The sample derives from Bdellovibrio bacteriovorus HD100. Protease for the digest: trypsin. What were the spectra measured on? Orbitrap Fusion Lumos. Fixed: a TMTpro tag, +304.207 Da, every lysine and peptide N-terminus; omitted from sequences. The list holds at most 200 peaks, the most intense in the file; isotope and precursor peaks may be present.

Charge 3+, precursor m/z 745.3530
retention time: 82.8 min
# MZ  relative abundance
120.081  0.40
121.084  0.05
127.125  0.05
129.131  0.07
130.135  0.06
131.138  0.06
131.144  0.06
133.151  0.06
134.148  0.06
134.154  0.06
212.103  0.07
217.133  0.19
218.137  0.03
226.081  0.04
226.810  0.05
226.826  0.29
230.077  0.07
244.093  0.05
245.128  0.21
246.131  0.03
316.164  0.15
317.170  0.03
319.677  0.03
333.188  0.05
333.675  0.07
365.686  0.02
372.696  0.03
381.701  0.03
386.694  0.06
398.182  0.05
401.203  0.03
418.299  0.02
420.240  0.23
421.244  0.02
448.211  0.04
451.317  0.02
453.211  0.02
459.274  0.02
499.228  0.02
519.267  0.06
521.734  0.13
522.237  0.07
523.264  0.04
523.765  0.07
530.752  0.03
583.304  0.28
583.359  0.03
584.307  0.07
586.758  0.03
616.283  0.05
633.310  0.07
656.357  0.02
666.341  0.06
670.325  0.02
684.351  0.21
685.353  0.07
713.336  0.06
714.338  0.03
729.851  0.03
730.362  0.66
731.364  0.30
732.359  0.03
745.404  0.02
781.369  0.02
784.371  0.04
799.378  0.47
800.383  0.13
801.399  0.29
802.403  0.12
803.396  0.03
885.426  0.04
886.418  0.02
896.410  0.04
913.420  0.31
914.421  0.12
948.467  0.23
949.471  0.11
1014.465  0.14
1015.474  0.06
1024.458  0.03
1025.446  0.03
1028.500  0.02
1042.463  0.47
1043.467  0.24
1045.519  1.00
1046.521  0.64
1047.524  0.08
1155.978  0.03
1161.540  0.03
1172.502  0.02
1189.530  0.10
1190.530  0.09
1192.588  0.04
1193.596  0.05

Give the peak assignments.
333.188 (y(3)+ +TGR), 519.267 (y(4)+ +W), 633.310 (y(5)+ +N), 730.362 (y(6)+ +P), 365.686 (y(6)++), 801.399 (y(7)+ +A), 401.203 (y(7)++), 948.467 (y(8)+ +F), 1045.519 (y(9)+ +P), 523.264 (y(9)++), 1192.588 (y(10)+ +F), 420.240 (b(1)+ +D), 583.304 (b(2)+ +Y), 684.351 (b(3)+ +T), 799.378 (b(4)+ +D), 913.420 (b(5)+ +N), 1042.463 (b(6)+ +E), 1189.530 (b(7)+ +F), 316.164 (y(3)-NH3+), 616.283 (y(5)-NH3+), 713.336 (y(6)-NH3+), 784.371 (y(7)-NH3+), 1028.500 (y(9)-NH3+), 666.341 (b(3)-H2O+), 781.369 (b(4)-H2O+), 1024.458 (b(6)-H2O+), 1025.446 (b(6)-NH3+), 1172.502 (b(7)-NH3+), 656.357 (a(3)+), 885.426 (a(5)+), 1014.465 (a(6)+), 1161.540 (a(7)+), 212.103 (int(PN)), 217.133 (int(FP-CO)), 226.081 (int(NE-H2O)), 230.077 (int(DN)), 244.093 (int(NE)), 245.128 (int(FP)), 398.182 (int(PNW)), 499.228 (int(PNWT)), 120.081 (immonium F), 127.125 (reporter ion), 129.131 (reporter ion), 130.135 (reporter ion), 131.138 (reporter ion), 131.144 (reporter ion), 133.151 (reporter ion), 134.148 (reporter ion), 134.154 (reporter ion), 121.084 (immonium F M+1), 218.137 (int(FP-CO) M+1), 246.131 (int(FP) M+1), 317.170 (y(3)-NH3+ M+1), 421.244 (b(1)+ M+1), 584.307 (b(2)+ M+1), 685.353 (b(3)+ M+1), 714.338 (y(6)-NH3+ M+1), 731.364 (y(6)+ M+1), 800.383 (b(4)+ M+1), 802.403 (y(7)+ M+1), 914.421 (b(5)+ M+1), 949.471 (y(8)+ M+1), 1015.474 (a(6)+ M+1), 1043.467 (b(6)+ M+1), 1046.521 (y(9)+ M+1), 1047.524 (y(9)+ M+2), 1190.530 (b(7)+ M+1), 1193.596 (y(10)+ M+1)

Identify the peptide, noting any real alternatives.
DYTDNEFPFAPNWTGR
Assignment confidence: very high

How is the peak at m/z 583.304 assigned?
Ion: b(2)+. m/z: 583.304. Corresponds to the first 2 residues (DY), charge 1+.

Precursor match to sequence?
Calculated m/z 745.3540 implies an error of -1.3 ppm.

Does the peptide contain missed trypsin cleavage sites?
Count: 0.